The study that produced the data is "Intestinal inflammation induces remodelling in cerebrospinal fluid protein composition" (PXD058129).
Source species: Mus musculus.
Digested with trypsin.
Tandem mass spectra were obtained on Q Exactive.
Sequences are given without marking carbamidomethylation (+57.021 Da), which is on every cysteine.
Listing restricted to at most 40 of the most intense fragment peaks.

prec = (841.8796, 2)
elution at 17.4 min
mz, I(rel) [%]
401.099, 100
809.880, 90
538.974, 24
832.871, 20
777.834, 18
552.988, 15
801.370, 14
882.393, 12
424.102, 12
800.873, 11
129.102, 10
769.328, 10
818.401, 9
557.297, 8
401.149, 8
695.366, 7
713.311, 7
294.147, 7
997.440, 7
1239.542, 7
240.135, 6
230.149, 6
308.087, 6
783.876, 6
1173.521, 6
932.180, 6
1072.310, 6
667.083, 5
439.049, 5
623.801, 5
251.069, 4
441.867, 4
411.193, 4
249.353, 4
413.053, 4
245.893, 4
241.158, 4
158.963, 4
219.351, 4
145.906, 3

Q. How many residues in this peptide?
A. Number of residues: 14.

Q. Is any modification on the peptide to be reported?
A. Yes, this peptide carries oxidation on M13.

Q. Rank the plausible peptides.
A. {"KEDALEDTRDSEM(+15.99)K": "secure, 99%"}

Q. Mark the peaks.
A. 129.102 [y1-H2O] | 230.149 [a2] | 240.135 [b2-H2O] | 294.147 [y2] | 557.297 [b5] | 713.311 [y12++] | 769.328 [y13-NH3++] | 777.834 [y13++] | 801.370 [b7] | 809.880 [precursor-CH4SO++] | 818.401 [y7-CH4SO] | 832.871 [precursor-H2O++] | 882.393 [y7] | 997.440 [y8] | 1173.521 [b10] | 1239.542 [y10]

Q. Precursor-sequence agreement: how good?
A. The m/z calculates to 841.8805, so the error is -1.1 ppm.